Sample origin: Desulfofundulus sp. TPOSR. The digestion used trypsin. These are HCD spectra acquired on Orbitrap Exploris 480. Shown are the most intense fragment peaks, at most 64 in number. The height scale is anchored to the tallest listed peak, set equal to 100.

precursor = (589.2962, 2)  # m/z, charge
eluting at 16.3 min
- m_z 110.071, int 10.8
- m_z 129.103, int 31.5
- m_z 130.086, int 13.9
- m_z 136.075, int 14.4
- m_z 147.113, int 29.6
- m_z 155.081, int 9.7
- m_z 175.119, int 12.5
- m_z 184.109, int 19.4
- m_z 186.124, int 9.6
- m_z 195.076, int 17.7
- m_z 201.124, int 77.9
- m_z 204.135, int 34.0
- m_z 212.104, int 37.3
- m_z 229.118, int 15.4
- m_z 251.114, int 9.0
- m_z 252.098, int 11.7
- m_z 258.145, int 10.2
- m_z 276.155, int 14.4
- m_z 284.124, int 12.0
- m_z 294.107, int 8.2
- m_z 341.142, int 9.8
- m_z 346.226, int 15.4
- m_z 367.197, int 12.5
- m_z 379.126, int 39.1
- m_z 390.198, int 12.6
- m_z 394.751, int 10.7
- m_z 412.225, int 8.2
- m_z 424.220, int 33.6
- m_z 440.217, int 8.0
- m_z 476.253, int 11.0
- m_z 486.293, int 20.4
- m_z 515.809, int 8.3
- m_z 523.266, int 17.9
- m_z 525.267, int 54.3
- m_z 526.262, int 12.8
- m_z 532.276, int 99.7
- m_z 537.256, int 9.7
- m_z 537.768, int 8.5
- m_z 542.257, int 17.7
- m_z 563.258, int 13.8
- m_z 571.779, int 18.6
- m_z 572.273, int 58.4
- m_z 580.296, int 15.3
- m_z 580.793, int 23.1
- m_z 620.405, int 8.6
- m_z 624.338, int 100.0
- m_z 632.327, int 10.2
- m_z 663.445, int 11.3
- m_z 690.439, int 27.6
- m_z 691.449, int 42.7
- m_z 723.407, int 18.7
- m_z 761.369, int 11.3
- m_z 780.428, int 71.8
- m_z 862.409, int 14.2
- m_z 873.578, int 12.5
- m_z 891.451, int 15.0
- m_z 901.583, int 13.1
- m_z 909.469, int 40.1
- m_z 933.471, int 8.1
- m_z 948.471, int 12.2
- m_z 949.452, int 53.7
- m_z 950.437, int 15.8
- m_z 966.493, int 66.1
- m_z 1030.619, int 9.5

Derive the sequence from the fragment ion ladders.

The 2+ precursor ion, m/z 589.2962, has neutral mass 1176.578 Da.

Take water plus a proton (19.018) as the start and read the y series from the C-terminus:
y1 147.113: +128.095 = K
y2 204.135: +57.022 = G
y3 367.197: +163.062 = Y
y4 424.220: +57.023 = G
y5 525.267: +101.047 = T
y6 624.338: +99.071 = V
y7 723.407: +99.069 = V
y8 780.428: +57.021 = G
y9 909.469: +129.041 = E
y10 966.493: +57.024 = G
Intact peptide (MH+) less the final y ion: 211.09 = perhaps N + P (order unknown)

Combined: (211.09 Da)GEGVVTGYGK. These steps give only the mass of each gap.

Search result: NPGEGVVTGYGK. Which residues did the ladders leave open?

NP accounts for the 211.09 gap (calc. 211.096).
Its calculated mass is 1176.578 Da, and the precursor gives 1176.578.

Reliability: 99%
Fragment matches:
ion	m/z
y6	624.338
y11 2+	532.276
internal-VT	201.124
y8	780.428
y10	966.493
y5	525.267
y9	909.469
b2	212.104
y2	204.135
y4	424.220
y1-H2O	129.103
y1	147.113
a2	184.109
y7	723.407
y11-H2O 2+	523.266
b2-NH3	195.076
parent-H2O 2+	580.296
imm. Y	136.075
y1-NH3	130.086
y3	367.197
internal-PGE	284.124
b3-NH3	252.098
internal-VTG	258.145
internal-PG	155.081
y2-H2O	186.124
b3-H2O	251.114
internal-PGEGV	440.217